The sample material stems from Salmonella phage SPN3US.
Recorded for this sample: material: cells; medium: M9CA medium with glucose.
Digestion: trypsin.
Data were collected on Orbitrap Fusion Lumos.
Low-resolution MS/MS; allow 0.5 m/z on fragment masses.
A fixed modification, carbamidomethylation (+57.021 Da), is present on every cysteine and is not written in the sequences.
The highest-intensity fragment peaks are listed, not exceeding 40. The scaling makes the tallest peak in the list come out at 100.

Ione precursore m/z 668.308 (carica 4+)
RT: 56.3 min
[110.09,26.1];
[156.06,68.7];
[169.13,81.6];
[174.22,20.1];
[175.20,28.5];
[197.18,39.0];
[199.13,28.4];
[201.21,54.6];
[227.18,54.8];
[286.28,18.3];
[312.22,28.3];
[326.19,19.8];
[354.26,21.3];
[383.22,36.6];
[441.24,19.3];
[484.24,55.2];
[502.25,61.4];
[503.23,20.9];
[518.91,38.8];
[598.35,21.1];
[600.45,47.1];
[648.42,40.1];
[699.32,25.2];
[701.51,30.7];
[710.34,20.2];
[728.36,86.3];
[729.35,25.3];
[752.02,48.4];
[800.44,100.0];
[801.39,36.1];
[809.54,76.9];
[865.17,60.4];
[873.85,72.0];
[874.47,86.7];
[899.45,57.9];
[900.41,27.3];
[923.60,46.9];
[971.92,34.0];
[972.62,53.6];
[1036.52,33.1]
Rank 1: [Acetyl]-WTATPEPVEDTSDYHVTTSQHAR
ID confidence: 85%
Alternatives: other 15%
PTMs: acetylation on the N-terminus; Molecular formula: C115H168N32O42; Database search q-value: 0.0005; Measured neutral mass: 2669.203 Da
Interpreted peaks:
[110.09,26.1] <immonium H>;
[156.06,68.7] <?>;
[169.13,81.6] <?>;
[174.22,20.1] <?>;
[175.20,28.5] <y1>;
[197.18,39.0] <?>;
[199.13,28.4] <?>;
[201.21,54.6] <a1>;
[227.18,54.8] <?>;
[286.28,18.3] <?>;
[312.22,28.3] <b2-H2O>;
[326.19,19.8] <?>;
[354.26,21.3] <?>;
[383.22,36.6] <y3>;
[441.24,19.3] <?>;
[484.24,55.2] <b4-H2O>;
[502.25,61.4] <b4>;
[503.23,20.9] <b4 M+1>;
[518.91,38.8] <y9 2+>;
[598.35,21.1] <y5>;
[600.45,47.1] <y10 2+>;
[648.42,40.1] <y17 3+>;
[699.32,25.2] <y6>;
[701.51,30.7] <y12 2+>;
[710.34,20.2] <b6-H2O>;
[728.36,86.3] <b6>;
[729.35,25.3] <b6 M+1>;
[752.02,48.4] <y13 2+>;
[800.44,100.0] <y7>;
[801.39,36.1] <y7 M+1>;
[809.54,76.9] <y14 2+>;
[865.17,60.4] <?>;
[873.85,72.0] <y15 2+>;
[874.47,86.7] <?>;
[899.45,57.9] <y8>;
[900.41,27.3] <y8 M+1>;
[923.60,46.9] <y16 2+>;
[971.92,34.0] <y17 2+>;
[972.62,53.6] <?>;
[1036.52,33.1] <y9>